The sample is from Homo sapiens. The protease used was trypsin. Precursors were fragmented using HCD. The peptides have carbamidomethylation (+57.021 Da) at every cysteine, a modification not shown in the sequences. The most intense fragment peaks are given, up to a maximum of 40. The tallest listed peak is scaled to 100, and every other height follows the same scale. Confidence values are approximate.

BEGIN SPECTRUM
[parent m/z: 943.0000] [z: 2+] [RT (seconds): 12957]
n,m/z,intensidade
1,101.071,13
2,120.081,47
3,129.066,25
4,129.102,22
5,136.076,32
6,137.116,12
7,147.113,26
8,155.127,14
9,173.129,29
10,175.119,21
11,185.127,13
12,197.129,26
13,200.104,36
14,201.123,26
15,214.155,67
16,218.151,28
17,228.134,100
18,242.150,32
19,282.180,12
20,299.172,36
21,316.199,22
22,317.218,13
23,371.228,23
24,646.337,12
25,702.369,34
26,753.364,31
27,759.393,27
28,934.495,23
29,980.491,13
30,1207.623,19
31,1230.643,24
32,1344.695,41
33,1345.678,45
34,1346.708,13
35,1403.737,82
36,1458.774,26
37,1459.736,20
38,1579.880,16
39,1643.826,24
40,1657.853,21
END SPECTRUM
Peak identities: 147.113 -> y1+ +K, 218.151 -> y2+ +A, 317.218 -> y3+ +V, 646.337 -> y6+ +DDV, 1230.643 -> y11+, 1345.678 -> y12+ +N[Deamidated], 1458.774 -> y13+ +L, 1657.853 -> y15+ +AQ, 228.134 -> b2+ +VQ, 299.172 -> b3+ +A, 129.102 -> y1-H2O+, 201.123 -> y2-NH3+, 934.495 -> precursor-NH3++, 101.071 -> imm Q
Likeliest peptide: VQAQLN[Deamidated]TEQLLDDVVAK, probability 90%
PTMs: deamidation on N6
Intensity explained: 36%
Source protein: UAP56-interacting factor (FYTTD1, Q96QD9)
Measured neutral mass: 1883.985 Da
Residues whose order the peaks leave open: V1-Q2, T7-L11, D12-V14